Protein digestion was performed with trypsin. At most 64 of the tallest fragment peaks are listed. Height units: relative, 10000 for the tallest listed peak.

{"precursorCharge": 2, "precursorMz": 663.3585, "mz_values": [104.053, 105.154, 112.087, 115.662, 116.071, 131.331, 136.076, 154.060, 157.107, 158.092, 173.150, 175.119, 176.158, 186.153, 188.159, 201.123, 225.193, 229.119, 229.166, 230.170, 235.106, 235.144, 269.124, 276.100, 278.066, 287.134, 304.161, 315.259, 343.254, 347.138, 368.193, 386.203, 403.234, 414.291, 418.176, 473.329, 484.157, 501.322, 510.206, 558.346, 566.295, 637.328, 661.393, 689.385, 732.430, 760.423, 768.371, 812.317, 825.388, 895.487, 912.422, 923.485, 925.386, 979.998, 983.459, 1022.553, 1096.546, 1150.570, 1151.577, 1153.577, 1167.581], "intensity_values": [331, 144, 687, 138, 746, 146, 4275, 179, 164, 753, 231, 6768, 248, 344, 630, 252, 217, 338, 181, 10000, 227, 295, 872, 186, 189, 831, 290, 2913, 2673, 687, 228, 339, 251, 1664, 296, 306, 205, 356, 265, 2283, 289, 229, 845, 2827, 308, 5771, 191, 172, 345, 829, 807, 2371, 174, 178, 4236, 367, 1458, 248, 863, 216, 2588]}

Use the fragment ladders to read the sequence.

Precursor: m/z 663.3585; charge: 2+; neutral mass: 1324.702 Da.

Series: y; read from: C-terminus; start: water plus a proton (19.018):
y1 175.119: +156.101 = R
y2 304.161: +129.042 = E
y3 403.234: +99.073 = V
y4 566.295: +163.061 = Y
y5 637.328: +71.033 = A
y6 768.371: +131.043 = M
y7 825.388: +57.017 = G
y8 912.422: +87.034 = S
y9 983.459: +71.037 = A
Between the last y ion and the whole peptide (MH+): 342.25 = L/I with the terminal +229.16

b fragments, read from the N-terminus, starting with one proton (1.007):
b1 343.254: +342.247 = L/I with the terminal +229.16
b2 414.291: +71.037 = A
b3 501.322: +87.031 = S
b4 558.346: +57.024 = G
b5 689.385: +131.039 = M
b6 760.423: +71.038 = A
b7 923.485: +163.062 = Y
b8 1022.553: +99.068 = V
Beyond the last b ion, up to the whole peptide (MH+, less water): 285.15 = a gap (could be E + R, or V + W, in either order)

The matched peptide is [+229.1629]-IASGMAYVER, calculated mass 1324.701 Da. The ladders do not distinguish L from I.

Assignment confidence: secure
Peak labels: 104.053 Imm-M; 112.087 Imm-R-17; 136.076 Imm-Y; 157.107 y1-18; 158.092 y1-17; 175.119 y1; 201.123 int VE-28; 229.119 int VE; 230.170 cleaved tag; 235.106 int AY; 276.100 int SGM; 287.134 y2-17; 304.161 y2; 315.259 a1; 343.254 b1; 347.138 int ASGM; 386.203 y3-17; 403.234 y3; 414.291 b2; 473.329 a3; 501.322 b3; 558.346 b4; 566.295 y4; 637.328 y5; 661.393 a5; 689.385 b5; 732.430 a6; 760.423 b6; 768.371 y6; 825.388 y7; 895.487 a7; 912.422 y8; 923.485 b7; 983.459 y9; 1022.553 b8